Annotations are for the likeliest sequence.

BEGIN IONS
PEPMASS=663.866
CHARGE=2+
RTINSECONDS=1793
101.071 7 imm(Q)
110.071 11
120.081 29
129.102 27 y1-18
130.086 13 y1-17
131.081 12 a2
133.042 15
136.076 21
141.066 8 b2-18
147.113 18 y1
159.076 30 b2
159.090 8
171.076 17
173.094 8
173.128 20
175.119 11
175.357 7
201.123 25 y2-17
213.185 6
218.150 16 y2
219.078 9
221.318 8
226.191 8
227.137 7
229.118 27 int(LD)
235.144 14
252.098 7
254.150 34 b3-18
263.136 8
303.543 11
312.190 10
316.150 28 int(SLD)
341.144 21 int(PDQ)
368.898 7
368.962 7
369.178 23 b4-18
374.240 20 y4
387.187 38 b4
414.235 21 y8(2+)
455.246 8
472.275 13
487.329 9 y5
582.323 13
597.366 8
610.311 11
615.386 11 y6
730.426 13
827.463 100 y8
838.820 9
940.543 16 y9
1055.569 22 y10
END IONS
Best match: ASLDLPDQLGVAK
Posterior probability: 99%
Modified residues: none
Theoretical neutral mass: 1325.7191 Da
Intensity explained: 62%
Backbone bonds with an ion: 9 of 12
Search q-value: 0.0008
Protein's organism: Anncaliia algerae
Precursor neutral mass: 1325.717 Da

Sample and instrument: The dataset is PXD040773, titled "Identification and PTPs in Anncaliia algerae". Sampled organism(s): Anncaliia algerae. The study sought new polar tube proteins of the microsporidian Anncaliia algerae. Polar tubes were purified from germinated spores, and their proteins were extracted in three ways (total extract, SDS extract, and sequential SDS then DTT extract) and identified by LC-MS/MS. Sample details: material: purified polar tubes from germinated spores; extract: total extract: 2.5% SDS with 100 mM DTT. The proteins had been digested by trypsin. Instrument: Q Exactive HF; fragmentation: HCD.